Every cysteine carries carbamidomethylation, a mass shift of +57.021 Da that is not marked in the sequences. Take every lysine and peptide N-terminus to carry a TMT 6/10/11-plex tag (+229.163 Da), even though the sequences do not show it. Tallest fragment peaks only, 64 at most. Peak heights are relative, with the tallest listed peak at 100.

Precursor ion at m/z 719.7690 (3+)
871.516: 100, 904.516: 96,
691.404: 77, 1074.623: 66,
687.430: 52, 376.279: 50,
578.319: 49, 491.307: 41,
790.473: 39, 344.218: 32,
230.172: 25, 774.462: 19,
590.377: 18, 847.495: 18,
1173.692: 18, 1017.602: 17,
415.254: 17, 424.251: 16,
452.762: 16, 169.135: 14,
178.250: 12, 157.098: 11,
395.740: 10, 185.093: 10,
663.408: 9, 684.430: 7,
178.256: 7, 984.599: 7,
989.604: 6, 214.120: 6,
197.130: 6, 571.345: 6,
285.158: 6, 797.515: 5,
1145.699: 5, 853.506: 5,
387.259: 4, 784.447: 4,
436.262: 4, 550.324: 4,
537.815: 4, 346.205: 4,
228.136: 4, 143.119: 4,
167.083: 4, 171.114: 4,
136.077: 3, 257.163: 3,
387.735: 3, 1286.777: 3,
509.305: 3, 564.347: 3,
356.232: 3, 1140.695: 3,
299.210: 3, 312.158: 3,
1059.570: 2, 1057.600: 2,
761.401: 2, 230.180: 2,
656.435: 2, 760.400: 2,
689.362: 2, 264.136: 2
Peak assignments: y1 +K at 376.279, y2 +D at 491.307, y3 +V at 590.377, y4 +P at 687.430, y5 +S at 774.462, y5++ at 387.735, y6 +P at 871.516, y6++ at 436.262, y7 +I at 984.599, y9 +GV at 1140.695, b1 +N at 344.218, b2 +A at 415.254, b3 +Y at 578.319, b4 +I at 691.404, b5 +V at 790.473, b6 +G at 847.495, b7 +G at 904.516, b8 +L at 1017.602, b9 +G at 1074.623, b10 +V at 1173.692, b11 +I at 1286.777, y6-H2O at 853.506, b9-NH3 at 1057.600, a2 at 387.259, a3 at 550.324, a4 at 663.408, a8 at 989.604, a10 at 1145.699, int GL-CO at 143.119, int VG at 157.098, int PS-H2O at 167.083, int PV-CO at 169.135, int GL at 171.114, int PS at 185.093, int PV at 197.130, int VGG at 214.120, int GGL at 228.136, int GGLG at 285.158, int PVD at 312.158, imm Y at 136.077, tag ion at 230.172
Best hit: NAYIVGGLGVIPSPVDK
Probability: 0.99
PTMs: only the fixed ones
Calculated mass: 2156.2611 Da
Intensity explained: 88%
Cleavages seen: 16 of 16
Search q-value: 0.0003
Protein: Ig domain protein (Dhaf_4481, B8FWI4)
Position in protein: 106-122
Precursor neutral mass: 2156.285 Da
Order not shown by the fragments: none

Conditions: The sample was prepared from Desulfitobacterium hafniense DCB-2. Conditions of this sample: strain: DCB-2; material: cells; extract: OFF-Gel peptide fraction; fraction: 05. Proteins were proteolysed with trypsin. Acquisition details: instrument Orbitrap Fusion Lumos, fragmentation HCD.